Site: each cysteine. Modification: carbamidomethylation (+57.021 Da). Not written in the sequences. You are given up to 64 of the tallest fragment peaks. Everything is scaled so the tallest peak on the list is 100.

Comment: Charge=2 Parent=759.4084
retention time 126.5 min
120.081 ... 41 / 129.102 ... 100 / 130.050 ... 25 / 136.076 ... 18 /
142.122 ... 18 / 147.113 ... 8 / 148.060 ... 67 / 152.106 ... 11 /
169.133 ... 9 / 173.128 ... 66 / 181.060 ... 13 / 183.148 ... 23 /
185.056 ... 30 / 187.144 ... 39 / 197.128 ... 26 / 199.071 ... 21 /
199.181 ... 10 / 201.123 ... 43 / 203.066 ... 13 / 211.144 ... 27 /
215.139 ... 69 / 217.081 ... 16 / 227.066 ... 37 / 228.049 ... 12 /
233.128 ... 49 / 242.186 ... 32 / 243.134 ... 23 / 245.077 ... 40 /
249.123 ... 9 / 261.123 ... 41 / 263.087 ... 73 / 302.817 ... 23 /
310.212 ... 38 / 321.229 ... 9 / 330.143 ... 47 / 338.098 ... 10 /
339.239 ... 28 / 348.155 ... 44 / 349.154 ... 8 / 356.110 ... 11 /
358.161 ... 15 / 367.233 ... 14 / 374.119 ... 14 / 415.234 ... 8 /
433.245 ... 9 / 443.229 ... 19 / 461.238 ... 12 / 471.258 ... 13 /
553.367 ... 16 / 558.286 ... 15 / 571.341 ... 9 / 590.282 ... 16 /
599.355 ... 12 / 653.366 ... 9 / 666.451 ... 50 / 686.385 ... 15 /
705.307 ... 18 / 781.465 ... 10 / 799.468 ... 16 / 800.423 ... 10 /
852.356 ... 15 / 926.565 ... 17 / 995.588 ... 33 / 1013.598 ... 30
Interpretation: LTIKPLPYSLEDE
Est. probability: 99%
Theoretical neutral mass: 1516.8025 Da
Precursor error: -0.2 ppm
Share of listed intensity explained: 48%
Bond coverage: 7 of 12
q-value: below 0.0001
Source protein: tRNA-modifying protein YgfZ (PMI2017, B4F0N5)
Location: 316-328
Protein's organism: Proteus mirabilis
Precursor neutral mass: 1516.802 Da
Residues the ladder does not order: L1-T2, I3-P5, P7-Y8, L10-E11
Fragment annotation: 263.09 (y2), 215.14 (b2), 148.06 (y1), 666.45 (b6), 330.14 (int. PYS-H2O), 348.16 (int. PYS), 245.08 (y2-H2O), 187.14 (a2), 310.21 (b3-H2O), 995.59 (b9-H2O), 1013.60 (b9), 339.24 (int. IKP), 197.13 (b2-H2O), 130.05 (y1-H2O), 705.31 (int. PYSLED), 136.08 (imm(Y)), 926.57 (b8), 553.37 (b5), 590.28 (int. PYSLE), 852.36 (y7), 358.16 (int. LED), 558.29 (int. PLPYS), 374.12 (y3-H2O), 471.26 (int. PLPY), 461.24 (int. LPYS)

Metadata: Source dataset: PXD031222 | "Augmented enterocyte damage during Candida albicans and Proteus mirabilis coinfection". Species listed for the study: Candida albicans and Proteus mirabilis HI4320. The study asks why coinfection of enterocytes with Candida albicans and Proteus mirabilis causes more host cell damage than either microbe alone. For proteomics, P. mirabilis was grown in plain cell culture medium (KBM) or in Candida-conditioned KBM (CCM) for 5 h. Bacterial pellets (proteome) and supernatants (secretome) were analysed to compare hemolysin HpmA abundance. The sample: strain: HI4320; medium: KBM cell culture medium; treatment: none (unconditioned medium); time: 5 h. For digestion, trypsin was used. Tandem mass spectra were obtained on Q Exactive HF.